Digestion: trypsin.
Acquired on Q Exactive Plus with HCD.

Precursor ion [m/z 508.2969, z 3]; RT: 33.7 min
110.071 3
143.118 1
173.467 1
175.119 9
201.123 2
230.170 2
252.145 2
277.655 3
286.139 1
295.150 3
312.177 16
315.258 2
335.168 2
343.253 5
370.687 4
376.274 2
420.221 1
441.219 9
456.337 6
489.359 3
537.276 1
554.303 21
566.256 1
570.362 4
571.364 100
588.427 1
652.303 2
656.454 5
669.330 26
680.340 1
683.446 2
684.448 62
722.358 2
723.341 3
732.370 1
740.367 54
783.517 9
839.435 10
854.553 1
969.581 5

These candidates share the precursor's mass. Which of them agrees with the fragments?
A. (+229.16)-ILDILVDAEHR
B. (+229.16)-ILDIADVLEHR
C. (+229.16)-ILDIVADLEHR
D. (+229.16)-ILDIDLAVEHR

C. Matching b and y ions: 9 for A, 12 for B, 18 for C and 9 for D.

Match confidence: 0.99
Peak assignments: y1 at 175.119, y2 at 312.177, y3 at 441.219, y4 at 554.303, y4(2+) at 277.655, y5 at 669.330, y5(2+) at 335.168, y6 at 740.367, y6(2+) at 370.687, y7 at 839.435, y7(2+) at 420.221, b1 at 343.253, b2 at 456.337, b3 at 571.364, b4 at 684.448, b5 at 783.517, b6 at 854.553, b7 at 969.581, y2-NH3 at 295.150, y4-NH3 at 537.276, y5-NH3 at 652.303, y6-H2O at 722.358, y6-NH3 at 723.341, a1 at 315.258, a4 at 656.454, int. VAD at 286.139, immonium H at 110.071, cleaved tag at 230.170